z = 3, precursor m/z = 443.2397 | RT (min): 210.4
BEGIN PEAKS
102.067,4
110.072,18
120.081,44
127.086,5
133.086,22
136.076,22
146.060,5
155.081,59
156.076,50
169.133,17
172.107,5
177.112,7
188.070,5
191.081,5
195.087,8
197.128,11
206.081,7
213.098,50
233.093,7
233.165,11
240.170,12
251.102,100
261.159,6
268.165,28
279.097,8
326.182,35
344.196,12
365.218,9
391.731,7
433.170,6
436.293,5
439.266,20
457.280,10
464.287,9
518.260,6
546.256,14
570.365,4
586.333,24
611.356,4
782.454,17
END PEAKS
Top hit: DYPGLPVFLLGH
Chance of being right: 99%
Molecular formula: C65H94N14O16
Precursor error: +0.0 ppm
From protein: Monoglyceride lipase (MGLL, Q99685)
Position in protein: 110-121
Organism: Homo sapiens
What each peak is:
a2	251.102
PG internal	155.081
y1	156.076
y2	213.098
F immonium	120.081
y3	326.182
PGL internal	268.165
y5	586.333
Y immonium	136.076
y4	439.266
H immonium	110.072
y7	782.454
PV-CO internal	169.133
b5	546.256
PVF internal	344.196
PV internal	197.128
FL-CO internal	233.165
LPVF internal	457.280
PGLP internal	365.218
PGLPV internal	464.287
y2-H2O	195.087
b2	279.097
y7^2	391.731
b4	433.170
FL internal	261.159
a5	518.260
PG-CO internal	127.086
PGLPVF internal	611.356
PVFLL internal	570.365

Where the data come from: Organism of origin: Homo sapiens. Sample details: material: colorectal tissue, microdissected cells (FFPE); clinical group: normal mucosa. Fragmentation = HCD.